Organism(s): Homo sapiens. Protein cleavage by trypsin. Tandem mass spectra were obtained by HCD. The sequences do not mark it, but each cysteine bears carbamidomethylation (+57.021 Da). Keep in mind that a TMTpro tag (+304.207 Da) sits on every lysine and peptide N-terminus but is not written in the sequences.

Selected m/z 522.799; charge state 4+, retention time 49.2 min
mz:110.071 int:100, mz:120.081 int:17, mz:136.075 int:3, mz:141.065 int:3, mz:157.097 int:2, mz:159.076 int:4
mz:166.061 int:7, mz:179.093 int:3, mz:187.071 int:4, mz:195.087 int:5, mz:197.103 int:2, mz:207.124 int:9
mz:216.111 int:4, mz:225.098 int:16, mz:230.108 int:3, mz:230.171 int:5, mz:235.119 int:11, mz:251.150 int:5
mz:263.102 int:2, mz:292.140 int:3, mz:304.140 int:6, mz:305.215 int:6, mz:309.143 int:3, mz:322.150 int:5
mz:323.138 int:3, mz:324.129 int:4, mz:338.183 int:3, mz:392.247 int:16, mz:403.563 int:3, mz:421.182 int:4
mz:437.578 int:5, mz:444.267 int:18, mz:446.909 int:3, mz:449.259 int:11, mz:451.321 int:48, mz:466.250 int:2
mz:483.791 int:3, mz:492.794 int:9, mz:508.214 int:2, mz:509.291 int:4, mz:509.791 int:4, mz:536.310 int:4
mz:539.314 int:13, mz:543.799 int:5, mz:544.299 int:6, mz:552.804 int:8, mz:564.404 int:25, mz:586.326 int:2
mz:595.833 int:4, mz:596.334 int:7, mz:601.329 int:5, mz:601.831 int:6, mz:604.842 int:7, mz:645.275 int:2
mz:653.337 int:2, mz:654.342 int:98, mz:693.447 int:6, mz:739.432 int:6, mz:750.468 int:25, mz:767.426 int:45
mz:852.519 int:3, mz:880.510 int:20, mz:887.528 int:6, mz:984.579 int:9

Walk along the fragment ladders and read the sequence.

Since the precursor at m/z 522.799 has charge 4+, its neutral mass is 2087.167 Da.

Take water plus a proton (19.018) as the start and read the y series from the C-terminus:
y1 451.321: +432.303 = K(+304.21)
y2 564.404: +113.083 = L/I
y3 693.447: +129.043 = E
y4 750.468: +57.021 = G
y5 887.528: +137.060 = H
y6 984.579: +97.051 = P
MH+ minus the last y ion: 1103.60 = unidentified residues

Series: b; read from: N-terminus; start: a proton (1.007):
b1 392.247: +391.240 = S with the terminal +304.21
b2 539.314: +147.067 = F
b3 654.342: +115.028 = D
b4 767.426: +113.084 = L/I
b5 880.510: +113.084 = L/I

Between the cleavages of b 880.510 and y 984.579, by the precursor mass: 224.09 = a gap that may be H + S (this step gives no order)

Partial sequence: SFDLL[224.09]PHGELK. Any L could be I.

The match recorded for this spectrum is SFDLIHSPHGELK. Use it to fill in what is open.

- HS: calculated 224.091, observed 224.09
The whole peptide comes to 2087.166 Da, against 2087.167 measured.

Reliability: 99%
Assigned peaks: {"imm. H": 110.071, "imm. F": 120.081, "internal-GE-CO": 159.076, "internal-GE": 187.071, "internal-HG": 195.087, "internal-HS-CO": 197.103, "internal-PH-CO": 207.124, "internal-HS": 225.098, "internal-PH": 235.119, "internal-IH": 251.150, "internal-FD": 263.102, "internal-PHG": 292.140, "internal-HSP-H2O": 304.140, "cleaved tag": 305.215, "internal-HSP": 322.150, "internal-HGE": 324.129, "internal-IHS": 338.183, "b_1": 392.247, "y_8^3+": 403.563, "internal-PHGE": 421.182, "y_5^2+": 444.267, "b_9^3+": 446.909, "y_1": 451.321, "y_6-H2O^2+": 483.791, "y_6^2+": 492.794, "b_6^2+": 509.291, "b_6^2+ iso1": 509.791, "y_7^2+": 536.310, "b_2": 539.314, "b_7-H2O^2+": 543.799, "b_7-H2O^2+ iso1": 544.299, "b_7^2+": 552.804, "y_2": 564.404, "y_8-H2O^2+": 595.833, "b_8^2+": 601.329, "b_8^2+ iso1": 601.831, "y_8^2+": 604.842, "b_3": 654.342, "y_3": 693.447, "a_4": 739.432, "y_4": 750.468, "b_4": 767.426, "a_5": 852.519, "b_5": 880.510, "y_5": 887.528, "y_6": 984.579}